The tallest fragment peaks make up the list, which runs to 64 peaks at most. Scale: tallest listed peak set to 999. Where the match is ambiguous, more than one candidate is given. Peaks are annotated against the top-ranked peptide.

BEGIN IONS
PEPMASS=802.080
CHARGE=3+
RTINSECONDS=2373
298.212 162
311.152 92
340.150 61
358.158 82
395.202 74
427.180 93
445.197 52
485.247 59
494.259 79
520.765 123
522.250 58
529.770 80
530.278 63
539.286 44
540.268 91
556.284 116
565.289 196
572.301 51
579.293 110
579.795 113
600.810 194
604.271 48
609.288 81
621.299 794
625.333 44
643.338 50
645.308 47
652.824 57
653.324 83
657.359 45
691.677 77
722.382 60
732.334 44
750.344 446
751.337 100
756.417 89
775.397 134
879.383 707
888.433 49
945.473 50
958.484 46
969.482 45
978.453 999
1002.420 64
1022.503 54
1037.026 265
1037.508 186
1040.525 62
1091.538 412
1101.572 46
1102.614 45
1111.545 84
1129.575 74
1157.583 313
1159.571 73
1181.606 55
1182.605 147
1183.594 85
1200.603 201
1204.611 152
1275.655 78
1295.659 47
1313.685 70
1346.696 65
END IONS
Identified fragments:
395.20 → y3+ +YGR
621.30 → y5+ +PE
311.15 → y5++
750.34 → y6+ +E
879.38 → y7+ +E
978.45 → y8+ +V
1091.54 → y9+ +I
1204.61 → y10+ +L
1275.66 → y11+ +A
1346.70 → y12+ +A
358.16 → b3+ +ELD
445.20 → b4+ +S
645.31 → b6+ +LS
1129.58 → b11+
1200.60 → b12+ +A
1313.69 → b13+ +L
604.27 → y5-NH3+
732.33 → y6-H2O+
340.15 → b3-H2O+
427.18 → b4-H2O+
540.27 → b5-H2O+
969.48 → b9-H2O+
1040.53 → b10-H2O+
1111.55 → b11-H2O+
1182.61 → b12-H2O+
1183.59 → b12-NH3+
1101.57 → a11+
298.21 → int. ALI
Peptide call: ELDSLSIQTAAALIVEEPEYGR
Certainty: near certain, 99%
Close rivals: none
Calculated mass: 2403.2169 Da; Backbone bonds with an ion: 12 of 21; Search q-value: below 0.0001; Order taken from the database: E1-D3, L5-S6, I7-A10, P18-E19, Y20-R22

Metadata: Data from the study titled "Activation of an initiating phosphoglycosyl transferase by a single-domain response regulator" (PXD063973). Sample species: Myxococcus xanthus DK 1622. Sample conditions: strain: DK1622 background; material: cells. Protease: trypsin. The instrument was Orbitrap Exploris 480, and the fragmentation method was HCD.